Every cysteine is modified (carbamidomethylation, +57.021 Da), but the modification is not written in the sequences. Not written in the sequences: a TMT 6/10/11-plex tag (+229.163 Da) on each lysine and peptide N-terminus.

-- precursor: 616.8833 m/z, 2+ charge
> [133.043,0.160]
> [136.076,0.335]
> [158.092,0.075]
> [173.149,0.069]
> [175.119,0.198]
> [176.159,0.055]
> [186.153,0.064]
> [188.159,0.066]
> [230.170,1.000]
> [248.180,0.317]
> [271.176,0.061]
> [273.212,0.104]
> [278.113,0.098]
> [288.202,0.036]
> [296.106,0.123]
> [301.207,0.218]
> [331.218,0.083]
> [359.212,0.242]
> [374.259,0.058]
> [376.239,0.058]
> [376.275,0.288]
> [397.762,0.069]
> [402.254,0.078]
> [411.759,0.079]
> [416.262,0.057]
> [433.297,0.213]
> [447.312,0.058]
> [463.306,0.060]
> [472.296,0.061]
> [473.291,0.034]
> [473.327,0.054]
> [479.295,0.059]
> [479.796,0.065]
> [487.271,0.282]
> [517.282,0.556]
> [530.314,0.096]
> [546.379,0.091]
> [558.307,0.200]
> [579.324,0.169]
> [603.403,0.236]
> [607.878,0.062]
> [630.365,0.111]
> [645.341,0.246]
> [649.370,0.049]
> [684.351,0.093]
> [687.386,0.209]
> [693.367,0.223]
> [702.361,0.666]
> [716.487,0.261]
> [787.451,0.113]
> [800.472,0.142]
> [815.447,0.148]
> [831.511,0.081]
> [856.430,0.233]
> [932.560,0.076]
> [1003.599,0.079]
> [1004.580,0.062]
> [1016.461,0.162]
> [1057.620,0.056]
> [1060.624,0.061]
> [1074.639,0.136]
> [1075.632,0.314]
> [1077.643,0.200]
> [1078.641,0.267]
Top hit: ATDLGLGK 0.99
Modified residues: only the fixed ones
Explained intensity: 37%
Cleavages seen: 7 of 7
Species: Homo sapiens
Observed mass: 1231.752 Da
Stretches of unproven order: none
Matched peaks: 376.275 is y1; 433.297 is y2; 546.379 is y3; 603.403 is y4; 716.487 is y5; 831.511 is y6; 416.262 is y6++; 932.560 is y7; 301.207 is b1; 402.254 is b2; 517.282 is b3; 630.365 is b4; 687.386 is b5; 800.472 is b6; 273.212 is a1; 374.259 is a2; 607.878 is p-H2O++; 230.170 is cleaved tag

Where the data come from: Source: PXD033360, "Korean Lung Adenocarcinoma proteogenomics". Sample origin: Homo sapiens. Sample details: material: lung tissue; clinical group: never-smoker lung adenocarcinoma without EGFR or ALK alteration; extract: tryptic peptides, high-pH reversed-phase fraction, global proteome; fraction: 5. Proteins were digested with trypsin. How were the spectra acquired? On Q Exactive, using HCD.